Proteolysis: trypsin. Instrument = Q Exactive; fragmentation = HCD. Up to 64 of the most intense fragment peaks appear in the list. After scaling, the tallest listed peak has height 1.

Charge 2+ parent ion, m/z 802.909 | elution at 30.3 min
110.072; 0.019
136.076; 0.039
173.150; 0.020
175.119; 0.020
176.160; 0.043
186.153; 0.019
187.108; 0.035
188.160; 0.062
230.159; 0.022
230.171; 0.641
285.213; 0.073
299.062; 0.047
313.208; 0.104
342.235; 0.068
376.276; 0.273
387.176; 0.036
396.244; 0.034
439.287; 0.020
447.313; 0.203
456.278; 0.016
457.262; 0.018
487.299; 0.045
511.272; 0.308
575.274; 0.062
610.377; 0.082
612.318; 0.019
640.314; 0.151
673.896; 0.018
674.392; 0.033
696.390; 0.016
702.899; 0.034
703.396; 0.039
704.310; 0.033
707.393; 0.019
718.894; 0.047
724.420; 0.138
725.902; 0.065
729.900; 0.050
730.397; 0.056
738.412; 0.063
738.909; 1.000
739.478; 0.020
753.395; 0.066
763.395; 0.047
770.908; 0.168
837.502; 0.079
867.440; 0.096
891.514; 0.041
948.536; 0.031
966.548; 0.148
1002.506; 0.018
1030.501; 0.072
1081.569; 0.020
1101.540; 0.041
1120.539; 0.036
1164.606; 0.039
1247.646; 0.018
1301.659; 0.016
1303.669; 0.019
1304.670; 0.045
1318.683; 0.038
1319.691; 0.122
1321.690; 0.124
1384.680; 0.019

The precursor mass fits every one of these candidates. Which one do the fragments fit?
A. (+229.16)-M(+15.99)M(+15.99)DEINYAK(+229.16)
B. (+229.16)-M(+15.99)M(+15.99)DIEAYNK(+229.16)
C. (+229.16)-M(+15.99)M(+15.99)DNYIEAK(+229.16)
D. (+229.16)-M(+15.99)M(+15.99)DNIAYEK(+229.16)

A

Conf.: almost certain
Marked peaks:
mz,ion
230.171,intact tag
376.276,y(1)+
447.313,y(2)+
770.908,p-CH4SO++
966.548,y(6)+
724.420,y(4)+
610.377,y(3)+
837.502,y(5)+
575.274,b(3)-CH4SO+
1164.606,y(8)-CH4SO+
136.076,imm(Y)
704.310,b(4)-CH4SO+
948.536,y(6)-H2O+
1081.569,y(7)+
707.393,y(4)-NH3+